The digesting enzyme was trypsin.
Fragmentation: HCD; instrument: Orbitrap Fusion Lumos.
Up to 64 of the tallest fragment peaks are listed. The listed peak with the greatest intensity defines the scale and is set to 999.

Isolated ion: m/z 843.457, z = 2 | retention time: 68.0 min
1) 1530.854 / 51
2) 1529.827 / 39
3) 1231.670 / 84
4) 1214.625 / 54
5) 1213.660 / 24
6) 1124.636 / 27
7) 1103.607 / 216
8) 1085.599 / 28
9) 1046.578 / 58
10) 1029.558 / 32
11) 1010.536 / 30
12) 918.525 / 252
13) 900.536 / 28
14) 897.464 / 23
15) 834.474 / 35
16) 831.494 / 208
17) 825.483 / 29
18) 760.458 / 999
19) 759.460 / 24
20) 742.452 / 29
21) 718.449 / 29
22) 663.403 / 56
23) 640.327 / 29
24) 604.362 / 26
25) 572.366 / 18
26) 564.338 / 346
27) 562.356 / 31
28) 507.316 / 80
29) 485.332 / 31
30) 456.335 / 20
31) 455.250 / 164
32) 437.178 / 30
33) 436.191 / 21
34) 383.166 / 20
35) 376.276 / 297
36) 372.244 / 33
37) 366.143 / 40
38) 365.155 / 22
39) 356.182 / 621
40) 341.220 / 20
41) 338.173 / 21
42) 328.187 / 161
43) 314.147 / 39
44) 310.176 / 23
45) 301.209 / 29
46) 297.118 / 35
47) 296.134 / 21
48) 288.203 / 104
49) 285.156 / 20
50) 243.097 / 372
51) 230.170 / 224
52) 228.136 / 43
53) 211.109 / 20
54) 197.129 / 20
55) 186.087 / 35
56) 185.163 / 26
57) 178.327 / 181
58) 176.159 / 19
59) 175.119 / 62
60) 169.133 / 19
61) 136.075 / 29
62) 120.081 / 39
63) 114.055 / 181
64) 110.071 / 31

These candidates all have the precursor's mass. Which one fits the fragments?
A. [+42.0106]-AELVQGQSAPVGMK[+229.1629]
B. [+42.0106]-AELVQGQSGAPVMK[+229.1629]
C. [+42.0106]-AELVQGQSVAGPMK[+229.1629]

[+42.0106]-AELVQGQSAPVGMK[+229.1629], option A. How many b and y ions does each candidate match? 15 for A, 12 for B and 13 for C.

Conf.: confident
Marked peaks:
* 114.055 = b1
* 169.133 = internal PV-CO
* 186.087 = internal QG
* 197.129 = internal PV
* 228.136 = internal VQ
* 230.170 = tag ion
* 243.097 = b2
* 285.156 = internal VQG
* 314.147 = internal QGQ
* 328.187 = a3
* 338.173 = b3-H2O
* 341.220 = internal LVQ
* 356.182 = b3
* 376.276 = y1
* 455.250 = b4
* 507.316 = y2
* 564.338 = y3
* 640.327 = b6
* 663.403 = y4
* 760.458 = y5
* 831.494 = y6
* 918.525 = y7
* 1029.558 = y8-NH3
* 1046.578 = y8
* 1085.599 = y9-H2O
* 1103.607 = y9
* 1213.660 = y10-H2O
* 1214.625 = y10-NH3
* 1231.670 = y10